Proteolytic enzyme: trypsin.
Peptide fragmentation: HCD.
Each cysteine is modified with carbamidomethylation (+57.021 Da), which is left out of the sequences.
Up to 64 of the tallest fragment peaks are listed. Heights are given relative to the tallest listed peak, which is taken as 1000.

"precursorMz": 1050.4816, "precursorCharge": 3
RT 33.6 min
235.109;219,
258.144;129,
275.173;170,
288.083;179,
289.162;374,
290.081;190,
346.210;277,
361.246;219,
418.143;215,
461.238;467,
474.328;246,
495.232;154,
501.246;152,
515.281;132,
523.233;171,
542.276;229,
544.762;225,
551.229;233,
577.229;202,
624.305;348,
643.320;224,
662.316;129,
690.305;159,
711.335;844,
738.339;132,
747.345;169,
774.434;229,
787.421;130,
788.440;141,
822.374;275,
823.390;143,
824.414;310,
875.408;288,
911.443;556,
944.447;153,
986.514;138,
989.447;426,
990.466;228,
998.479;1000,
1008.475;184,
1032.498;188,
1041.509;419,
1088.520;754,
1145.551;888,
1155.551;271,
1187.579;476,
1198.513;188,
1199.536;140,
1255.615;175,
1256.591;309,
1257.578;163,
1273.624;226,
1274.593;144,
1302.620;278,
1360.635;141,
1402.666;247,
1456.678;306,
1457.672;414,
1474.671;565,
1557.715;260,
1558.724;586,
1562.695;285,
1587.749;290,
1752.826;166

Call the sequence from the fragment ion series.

The uncharged mass of the precursor at m/z 1050.4816 (3+) is 3148.423 Da.

In the y series, reading runs from the C-terminus and begins at water plus a proton (19.018):
y2 275.173: +256.155 = a gap that could be K + Q
y3 346.210: +71.037 = A
y4 461.238: +115.028 = D
y5 624.305: +163.067 = Y
y6 711.335: +87.030 = S
y7 824.414: +113.079 = L/I
y8 911.443: +87.029 = S
y9 998.479: +87.036 = S
y10 1145.551: +147.072 = F
y11 1273.624: +128.073 = Q
y12 1402.666: +129.042 = E
y13 1562.695: +160.029 = C(+57.02)
From the last y ion up to MH+: 1586.74 = residues left unassigned

The b series is read from the N-terminus and starts from a proton (1.007):
b(n) 551.229: +550.222 = residues left unassigned
b(n) 747.345: +196.116 = a gap that could be P + V
b(n) 875.408: +128.063 = Q
b(n) 989.447: +114.039 = N
b(n) 1088.520: +99.073 = V
b(n) 1187.579: +99.059 = V
b(n) 1302.620: +115.041 = D
b(n) 1474.671: +172.051 = a gap that could be D + G
b(n) 1587.749: +113.078 = L/I

Result: [550.222 Da][196.116 Da]QNVVD[172.051 Da]LCEQFSSLSYDA[256.155 Da], incomplete where a mass is shown. Each L may be isoleucine.

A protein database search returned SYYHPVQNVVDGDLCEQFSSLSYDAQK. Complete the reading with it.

The gap of 550.222 is SYYH, calculated 550.218.
The gap of 196.116 is PV, calculated 196.121.
The gap of 172.051 is GD, calculated 172.048.
The gap of 256.155 is QK, calculated 256.154.
Its calculated mass is 3148.408 Da, and the precursor gives 3148.423.

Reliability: high
What each peak is:
- y9+, 998.479
- y10+, 1145.551
- y6+, 711.335
- b9+, 1088.520
- b13+, 1474.671
- y8+, 911.443
- b10+, 1187.579
- y4+, 461.238
- b8+, 989.447
- b13-H2O+ isotope, 1457.672
- y5+, 624.305
- y7+, 824.414
- y11-NH3+, 1256.591
- b13-H2O+, 1456.678
- b14+, 1587.749
- b7+, 875.408
- y13+, 1562.695
- b11+, 1302.620
- y3+, 346.210
- y12+, 1402.666
- b4+, 551.229
- y11+, 1273.624
- b9++, 544.762
- internal FS, 235.109
- internal CEQ, 418.143
- internal CE, 290.081
- internal DGD, 288.083
- y11-H2O+, 1255.615
- a4+, 523.233
- y2+, 275.173
- b6+, 747.345
- b8++, 495.232
- y2-NH3+, 258.144